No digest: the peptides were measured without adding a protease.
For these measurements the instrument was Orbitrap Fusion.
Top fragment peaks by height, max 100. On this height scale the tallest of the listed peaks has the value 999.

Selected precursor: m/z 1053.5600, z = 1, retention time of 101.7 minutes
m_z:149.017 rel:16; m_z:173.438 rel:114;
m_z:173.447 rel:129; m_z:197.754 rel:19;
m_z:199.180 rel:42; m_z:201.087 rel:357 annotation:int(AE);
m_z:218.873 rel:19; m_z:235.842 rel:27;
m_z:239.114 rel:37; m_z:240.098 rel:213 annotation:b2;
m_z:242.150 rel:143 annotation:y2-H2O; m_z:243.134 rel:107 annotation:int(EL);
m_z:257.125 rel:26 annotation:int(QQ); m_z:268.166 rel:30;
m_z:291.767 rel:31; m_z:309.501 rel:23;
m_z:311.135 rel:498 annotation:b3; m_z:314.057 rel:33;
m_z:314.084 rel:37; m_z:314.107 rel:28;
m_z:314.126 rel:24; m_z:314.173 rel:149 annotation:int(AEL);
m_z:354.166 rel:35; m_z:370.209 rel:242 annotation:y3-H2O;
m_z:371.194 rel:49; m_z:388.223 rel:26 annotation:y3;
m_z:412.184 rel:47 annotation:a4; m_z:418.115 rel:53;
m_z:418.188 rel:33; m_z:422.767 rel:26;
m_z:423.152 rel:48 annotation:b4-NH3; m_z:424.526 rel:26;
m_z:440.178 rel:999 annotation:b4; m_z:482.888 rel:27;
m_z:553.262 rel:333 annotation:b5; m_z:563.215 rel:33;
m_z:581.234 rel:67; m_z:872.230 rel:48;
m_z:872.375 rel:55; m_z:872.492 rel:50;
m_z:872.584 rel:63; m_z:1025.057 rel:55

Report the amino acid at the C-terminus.
Leucine or isoleucine, i.e. L/I.

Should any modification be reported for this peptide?
Yes, as follows: cyclisation to pyroglutamate on the N-terminus.

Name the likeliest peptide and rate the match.
[Gln->pyro-Glu]-QQAELIQQL
P(correct): 0.99
Alternative assignments: none found

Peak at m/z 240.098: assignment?
mz=240.098; ion=b2; description=the first 2 residues (QQ), charge 1+

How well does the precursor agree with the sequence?
theoretical_mz=1053.5575; error=+2.4 ppm.